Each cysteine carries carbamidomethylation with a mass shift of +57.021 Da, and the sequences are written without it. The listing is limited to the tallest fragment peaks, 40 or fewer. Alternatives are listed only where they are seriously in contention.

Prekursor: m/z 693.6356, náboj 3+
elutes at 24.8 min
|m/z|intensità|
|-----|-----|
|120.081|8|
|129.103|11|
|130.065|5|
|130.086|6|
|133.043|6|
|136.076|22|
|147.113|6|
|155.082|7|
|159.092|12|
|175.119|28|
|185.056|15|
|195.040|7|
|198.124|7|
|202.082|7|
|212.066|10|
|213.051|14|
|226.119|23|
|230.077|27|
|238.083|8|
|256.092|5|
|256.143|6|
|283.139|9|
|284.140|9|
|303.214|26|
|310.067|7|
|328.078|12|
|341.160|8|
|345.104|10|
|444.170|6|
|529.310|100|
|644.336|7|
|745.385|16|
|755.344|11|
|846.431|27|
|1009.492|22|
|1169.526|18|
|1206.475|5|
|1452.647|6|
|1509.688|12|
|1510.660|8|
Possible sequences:
- DNDPQGPWCYTTDPEKR (firm, 99%)
Chemical formula: C88H127N25O32S; Mass error: +2.4 ppm; Intensity explained: 83%; Cleavages seen: 12 of 16; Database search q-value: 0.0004; Precursor neutral mass: 2077.885 Da
Peak annotations: 133.043 is imm. C(cam), 136.076 is imm. Y, 155.082 is internal GP, 159.092 is imm. W, 175.119 is y1, 198.124 is internal PQ-28, 202.082 is a2, 212.066 is b2-18, 213.051 is b2-17, 226.119 is internal PQ, 230.077 is b2, 256.143 is internal PW-28, 283.139 is internal PQG, 284.140 is internal PW, 303.214 is y2, 328.078 is b3-17, 341.160 is internal GPW, 345.104 is b3, 444.170 is internal PWC, 529.310 is y4, 644.336 is y5, 745.385 is y6, 755.344 is y12^2, 846.431 is y7, 1009.492 is y8, 1169.526 is y9, 1452.647 is y11, 1509.688 is y12

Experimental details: The sample comes from Homo sapiens. Peptides were generated by digestion with trypsin. Mass spectrometer Q Exactive HF, fragmentation HCD.